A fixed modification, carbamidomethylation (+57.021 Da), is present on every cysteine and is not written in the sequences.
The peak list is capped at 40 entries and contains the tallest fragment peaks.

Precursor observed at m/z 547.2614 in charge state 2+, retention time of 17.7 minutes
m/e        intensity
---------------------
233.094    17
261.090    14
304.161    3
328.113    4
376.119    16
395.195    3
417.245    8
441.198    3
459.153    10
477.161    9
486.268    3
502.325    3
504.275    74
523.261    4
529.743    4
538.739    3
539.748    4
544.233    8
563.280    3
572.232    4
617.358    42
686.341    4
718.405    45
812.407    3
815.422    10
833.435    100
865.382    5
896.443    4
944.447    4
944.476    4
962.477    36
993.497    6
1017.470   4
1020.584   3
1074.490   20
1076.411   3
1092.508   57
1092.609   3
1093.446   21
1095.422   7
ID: MEDTISLER, probability 99%
Modifications: none | Chemical formula: C44H76N12O18S | Matched intensity: 68% | Backbone bonds with an ion: 7 of 8 | Protein: Uncharacterized protein (Amuc_1599, B2ULN2) | Position in protein: 172-180 | Protein's organism: Akkermansia muciniphila | Cleavage: one end was not made by the enzyme | Residues the ladder does not order: E8-R9
Identified fragments: y7 at 833.44, y4 at 504.28, y6 at 718.41, y5 at 617.36, y8 at 962.48, a2 at 233.09, b3 at 376.12, b2 at 261.09, b4-H2O at 459.15, y7-H2O at 815.42, b4 at 477.16, y3 at 417.25, b5-H2O at 572.23, y2 at 304.16, y4-H2O at 486.27

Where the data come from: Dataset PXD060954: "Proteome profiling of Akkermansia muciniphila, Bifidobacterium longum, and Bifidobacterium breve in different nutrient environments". The sample was prepared from Akkermansia muciniphila ATCC BAA-835. Sample conditions: strain: ATCC BAA-835; treatment: monoculture; medium: BHI base medium; material: cell pellet; time: 24 h. The proteins were cleaved with trypsin. Acquired on timsTOF Pro.